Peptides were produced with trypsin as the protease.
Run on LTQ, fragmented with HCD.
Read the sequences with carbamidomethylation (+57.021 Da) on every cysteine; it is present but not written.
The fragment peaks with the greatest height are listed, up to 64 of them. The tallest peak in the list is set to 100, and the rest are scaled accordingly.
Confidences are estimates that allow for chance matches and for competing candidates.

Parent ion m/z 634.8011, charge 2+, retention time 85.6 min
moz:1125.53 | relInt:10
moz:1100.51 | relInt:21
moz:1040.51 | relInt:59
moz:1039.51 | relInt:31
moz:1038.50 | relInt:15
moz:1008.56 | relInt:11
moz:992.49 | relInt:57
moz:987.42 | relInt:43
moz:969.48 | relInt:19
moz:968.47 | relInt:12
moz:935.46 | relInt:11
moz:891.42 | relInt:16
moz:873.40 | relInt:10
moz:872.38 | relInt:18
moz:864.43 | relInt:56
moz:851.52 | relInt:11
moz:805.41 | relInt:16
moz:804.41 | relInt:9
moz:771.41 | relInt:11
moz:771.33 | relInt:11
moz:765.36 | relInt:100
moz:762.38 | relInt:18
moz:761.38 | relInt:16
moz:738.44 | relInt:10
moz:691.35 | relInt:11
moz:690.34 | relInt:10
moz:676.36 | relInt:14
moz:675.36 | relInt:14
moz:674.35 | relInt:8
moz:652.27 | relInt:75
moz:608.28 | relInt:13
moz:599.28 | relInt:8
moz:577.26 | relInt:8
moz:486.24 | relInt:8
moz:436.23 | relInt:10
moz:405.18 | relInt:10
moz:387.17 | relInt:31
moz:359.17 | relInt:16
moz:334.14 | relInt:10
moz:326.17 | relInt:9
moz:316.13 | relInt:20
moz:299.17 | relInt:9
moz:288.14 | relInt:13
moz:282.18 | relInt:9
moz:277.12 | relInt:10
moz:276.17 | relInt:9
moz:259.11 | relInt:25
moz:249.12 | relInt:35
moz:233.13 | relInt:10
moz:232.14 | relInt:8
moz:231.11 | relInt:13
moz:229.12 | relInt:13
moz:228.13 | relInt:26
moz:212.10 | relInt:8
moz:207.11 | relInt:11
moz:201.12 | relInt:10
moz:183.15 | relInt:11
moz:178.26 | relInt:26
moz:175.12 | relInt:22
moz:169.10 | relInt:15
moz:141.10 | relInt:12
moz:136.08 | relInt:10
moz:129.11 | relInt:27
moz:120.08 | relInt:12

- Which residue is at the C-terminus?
  Arginine [R].

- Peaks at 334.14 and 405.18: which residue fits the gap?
  Between the peaks lies a gap of 71.04, matching alanine (A), for which the residue mass is 71.04.

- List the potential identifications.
  EFGAVISCETR
Confidence: 99%

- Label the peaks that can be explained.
  120.08 immonium F | 175.12 y_1 | 201.12 int IS | 228.13 int GAV | 249.12 a_2 | 259.11 b_2-H2O | 276.17 y_2 | 277.12 b_2 | 316.13 b_3-H2O | 334.14 b_3 | 387.17 b_4-H2O | 405.18 b_4 | 486.24 b_5-H2O | 652.27 y_5 | 765.36 y_6 | 864.43 y_7 | 935.46 y_8 | 992.49 y_9